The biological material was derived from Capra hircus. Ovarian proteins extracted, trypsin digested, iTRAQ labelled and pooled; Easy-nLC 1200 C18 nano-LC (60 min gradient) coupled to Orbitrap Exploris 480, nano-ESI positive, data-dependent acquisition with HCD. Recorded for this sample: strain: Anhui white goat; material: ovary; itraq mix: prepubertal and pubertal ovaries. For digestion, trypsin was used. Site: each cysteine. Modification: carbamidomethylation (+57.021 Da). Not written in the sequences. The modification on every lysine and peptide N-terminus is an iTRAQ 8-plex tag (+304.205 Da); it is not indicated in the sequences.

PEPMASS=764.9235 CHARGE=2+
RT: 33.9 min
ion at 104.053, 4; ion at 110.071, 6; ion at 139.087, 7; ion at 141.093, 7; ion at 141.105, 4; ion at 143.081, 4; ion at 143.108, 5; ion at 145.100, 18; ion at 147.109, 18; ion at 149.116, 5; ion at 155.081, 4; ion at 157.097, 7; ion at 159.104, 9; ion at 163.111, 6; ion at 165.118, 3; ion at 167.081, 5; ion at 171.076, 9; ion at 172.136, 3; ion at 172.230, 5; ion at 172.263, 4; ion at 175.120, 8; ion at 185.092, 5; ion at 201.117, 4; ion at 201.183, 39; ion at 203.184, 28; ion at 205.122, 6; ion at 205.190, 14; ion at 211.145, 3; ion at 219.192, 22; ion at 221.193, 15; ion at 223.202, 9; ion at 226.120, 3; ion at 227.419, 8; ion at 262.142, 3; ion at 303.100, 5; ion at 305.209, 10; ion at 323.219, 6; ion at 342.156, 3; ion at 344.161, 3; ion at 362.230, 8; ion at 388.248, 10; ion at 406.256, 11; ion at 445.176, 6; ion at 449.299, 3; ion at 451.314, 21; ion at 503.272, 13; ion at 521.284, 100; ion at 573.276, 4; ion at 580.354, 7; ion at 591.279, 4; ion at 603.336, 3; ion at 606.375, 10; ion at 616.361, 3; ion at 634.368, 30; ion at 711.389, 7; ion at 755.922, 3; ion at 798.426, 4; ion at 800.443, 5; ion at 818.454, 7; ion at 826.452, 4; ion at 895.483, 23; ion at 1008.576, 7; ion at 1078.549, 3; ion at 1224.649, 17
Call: TDLPSMEK, 0.99
PTMs: only the fixed ones
Elemental formula: C52[13C]14H113N15[15N]2O21S
Calculated mass: 1527.8428 Da
Precursor mass error: -6.8 ppm
Intensity explained: 46%
Backbone bonds with an ion: 7 of 7
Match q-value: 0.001
Residues whose order the peaks leave open: none
Peak labels:
| m/z | ion |
|---|---|
| 104.053 | immonium M |
| 157.097 | internal PS-CO |
| 167.081 | internal PS-H2O |
| 185.092 | internal PS |
| 211.145 | internal LP |
| 305.209 | whole tag |
| 406.256 | b1 |
| 445.176 | internal PSME |
| 451.314 | y1 |
| 503.272 | b2-H2O |
| 521.284 | b2 |
| 580.354 | y2 |
| 606.375 | a3 |
| 616.361 | b3-H2O |
| 634.368 | b3 |
| 711.389 | y3 |
| 755.922 | precursor-H2O^2 |
| 798.426 | y4 |
| 800.443 | b5-H2O |
| 818.454 | b5 |
| 895.483 | y5 |
| 1008.576 | y6 |
| 1078.549 | b7 |